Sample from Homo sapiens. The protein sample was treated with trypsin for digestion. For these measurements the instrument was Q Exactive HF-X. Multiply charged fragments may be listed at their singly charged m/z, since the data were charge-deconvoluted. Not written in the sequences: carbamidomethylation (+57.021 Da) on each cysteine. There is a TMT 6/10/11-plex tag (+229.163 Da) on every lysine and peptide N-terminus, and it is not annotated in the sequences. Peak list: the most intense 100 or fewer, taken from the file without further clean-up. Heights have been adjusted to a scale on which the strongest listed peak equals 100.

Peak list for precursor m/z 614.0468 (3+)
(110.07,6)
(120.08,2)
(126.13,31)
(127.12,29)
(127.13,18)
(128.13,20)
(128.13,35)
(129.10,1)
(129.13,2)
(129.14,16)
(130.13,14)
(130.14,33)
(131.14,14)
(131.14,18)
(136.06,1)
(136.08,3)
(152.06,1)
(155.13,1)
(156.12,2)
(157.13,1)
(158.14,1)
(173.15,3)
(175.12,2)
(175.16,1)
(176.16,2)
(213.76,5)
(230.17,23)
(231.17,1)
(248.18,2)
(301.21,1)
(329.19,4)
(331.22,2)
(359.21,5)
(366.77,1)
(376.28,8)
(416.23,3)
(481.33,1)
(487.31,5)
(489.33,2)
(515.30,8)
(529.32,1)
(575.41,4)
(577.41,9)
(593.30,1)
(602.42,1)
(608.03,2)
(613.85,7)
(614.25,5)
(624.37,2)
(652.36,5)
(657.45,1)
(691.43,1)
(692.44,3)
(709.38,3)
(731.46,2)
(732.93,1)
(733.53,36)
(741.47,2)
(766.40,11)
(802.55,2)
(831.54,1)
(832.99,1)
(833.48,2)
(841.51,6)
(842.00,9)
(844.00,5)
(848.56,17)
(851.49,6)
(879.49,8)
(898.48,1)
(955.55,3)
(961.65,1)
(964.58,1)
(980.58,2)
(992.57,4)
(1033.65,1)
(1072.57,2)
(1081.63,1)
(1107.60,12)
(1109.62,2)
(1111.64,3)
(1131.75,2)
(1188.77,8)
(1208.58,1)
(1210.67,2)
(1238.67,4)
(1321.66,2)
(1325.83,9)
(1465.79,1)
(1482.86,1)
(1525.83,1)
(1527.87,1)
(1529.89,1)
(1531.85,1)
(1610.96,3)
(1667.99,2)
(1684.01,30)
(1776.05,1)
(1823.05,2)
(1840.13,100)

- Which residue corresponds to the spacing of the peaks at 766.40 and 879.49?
  The spacing comes out at 113.09. That corresponds to leucine or isoleucine (L/I), residue mass 113.08.

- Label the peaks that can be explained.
  * 376.28 = y1 +K
* 733.53 = y2 +K
* 848.56 = y3 +N(+0.98)
* 961.65 = y4 +I
* 481.33 = y4^2
* 1131.75 = y6 +GL
* 1188.77 = y7 +G
* 1325.83 = y8 +H
* 741.47 = y10^2 +GV
* 359.21 = b1 +E
* 416.23 = b2 +G
* 515.30 = b3 +V
* 652.36 = b4 +H
* 709.38 = b5 +G
* 766.40 = b6 +G
* 879.49 = b7 +L
* 992.57 = b8 +I
* 1107.60 = b9 +N(+0.98)
* 732.93 = b10^2 +K
* 831.54 = y3-NH3
* 331.22 = a1
* 487.31 = a3
* 624.37 = a4
* 851.49 = a7
* 964.58 = a8
* 1840.13 = precursor
* 110.07 = imm. H
* 230.17 = intact tag
* 126.13 = reporter
* 127.12 = reporter
* 127.13 = reporter
* 128.13 = reporter
* 128.13 = reporter
* 129.13 = reporter
* 129.14 = reporter
* 130.13 = reporter
* 130.14 = reporter
* 131.14 = reporter
* 131.14 = reporter
* 231.17 = intact tag 13C

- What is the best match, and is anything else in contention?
  EGVHGGLIN(+0.98)KK (99%)

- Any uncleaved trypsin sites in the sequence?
  1, C-terminal to K10.